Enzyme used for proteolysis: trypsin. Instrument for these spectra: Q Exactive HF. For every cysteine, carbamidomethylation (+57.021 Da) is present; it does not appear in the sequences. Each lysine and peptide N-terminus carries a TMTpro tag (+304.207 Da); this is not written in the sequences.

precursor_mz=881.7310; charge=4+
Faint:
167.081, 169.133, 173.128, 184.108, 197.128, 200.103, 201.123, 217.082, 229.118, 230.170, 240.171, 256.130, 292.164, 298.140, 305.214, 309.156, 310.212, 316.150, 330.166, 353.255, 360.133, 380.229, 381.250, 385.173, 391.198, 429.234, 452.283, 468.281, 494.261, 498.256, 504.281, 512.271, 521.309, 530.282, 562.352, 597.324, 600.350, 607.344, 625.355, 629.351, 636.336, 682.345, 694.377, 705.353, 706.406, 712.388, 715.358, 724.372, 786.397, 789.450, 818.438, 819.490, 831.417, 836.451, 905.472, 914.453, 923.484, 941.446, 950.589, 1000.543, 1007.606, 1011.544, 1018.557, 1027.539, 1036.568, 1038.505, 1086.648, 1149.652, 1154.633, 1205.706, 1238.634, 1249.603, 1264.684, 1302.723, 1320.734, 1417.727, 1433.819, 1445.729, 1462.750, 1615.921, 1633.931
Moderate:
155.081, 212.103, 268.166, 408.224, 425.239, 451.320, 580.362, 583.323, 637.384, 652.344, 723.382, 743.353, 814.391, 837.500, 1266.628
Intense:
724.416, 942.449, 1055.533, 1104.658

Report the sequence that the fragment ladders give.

The precursor m/z of 881.7310 at charge 4+ translates to a neutral mass of 3522.895 Da.

The y series goes from the C-terminus, and its starting value is water plus a proton (19.018):
y1 451.320: +432.302 = K(+304.21)
y2 580.362: +129.042 = E
y3 637.384: +57.022 = G
y4 724.416: +87.032 = S
y5 837.500: +113.084 = L/I
y6 950.589: +113.089 = L/I
y7 1007.606: +57.017 = G
y8 1104.658: +97.052 = P
y9 1205.706: +101.048 = T
y10 1320.734: +115.028 = D
y11 1433.819: +113.085 = L/I
y13 1633.931: +200.112 = possibly L/I + S, or T + V (order not shown)
What is left from the last y ion to MH+: 1889.97 = an unread stretch

The b ladder begins at 1.007 (a proton) and is read from the N-terminus:
b1 452.283: +451.276 = F with the terminal +304.21
b2 583.323: +131.040 = M
b3 743.353: +160.030 = C(+57.02)
b4 814.391: +71.038 = A
b5 942.449: +128.058 = Q
b6 1055.533: +113.084 = L/I
b8 1266.628: +211.095 = possibly N + P (order not shown)
b10 1462.750: +196.122 = possibly P + V (order not shown)

Across the two ladders, b 1462.750 to the complement of y 1633.931: 428.23 = an unread stretch

What the steps support is FMCAQL(211.095 Da)(196.122 Da)(428.23 Da)(200.112 Da)LDTPGLLSGEK; they leave the rest open. Any L could be I.

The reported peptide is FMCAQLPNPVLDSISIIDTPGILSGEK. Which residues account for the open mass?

- PN: calculated 211.096, observed 211.095
- PV: calculated 196.121, observed 196.122
- LDSI: calculated 428.227, observed 428.23
- SI: calculated 200.116, observed 200.112
Peptide mass: 3522.896 Da (calculated).

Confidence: 99%
Ion assignments: internal-PG = 155.08, internal-PV-CO = 169.13, internal-SI-CO = 173.13, internal-PN-CO = 184.11, internal-PV = 197.13, internal-AQ = 200.10, internal-SI = 201.12, internal-PN = 212.10, internal-DT = 217.08, internal-LD = 229.12, internal-TPG = 256.13, internal-PGI = 268.17, internal-LDS-H2O = 298.14, intact tag = 305.21, internal-PNP = 309.16, internal-PVL = 310.21, internal-LDS = 316.15, internal-IDT = 330.17, internal-CAQ = 360.13, internal-PGIL = 381.25, internal-PNPV = 408.22, internal-PVLD = 425.24, internal-LDSI = 429.23, y1 = 451.32, b1 = 452.28, internal-PGILS = 468.28, internal-PVLDS = 512.27, internal-PNPVL = 521.31, y2-H2O = 562.35, y2 = 580.36, b2 = 583.32, internal-PVLDSI = 625.36, internal-PNPVLD = 636.34, y3 = 637.38, y4-H2O = 706.41, a3 = 715.36, y4 = 724.42, b3 = 743.35, a4 = 786.40, b4 = 814.39, y5-H2O = 819.49, y5 = 837.50, a5 = 914.45, b5 = 942.45, y6 = 950.59, y7 = 1007.61, a6 = 1027.54, b6-NH3 = 1038.51, b6 = 1055.53, y8-H2O = 1086.65, y8 = 1104.66, y9 = 1205.71, a8 = 1238.63, b8-NH3 = 1249.60, b8 = 1266.63, y10-H2O = 1302.72, y10 = 1320.73, y11 = 1433.82, b10-NH3 = 1445.73, b10 = 1462.75, y13-H2O = 1615.92, y13 = 1633.93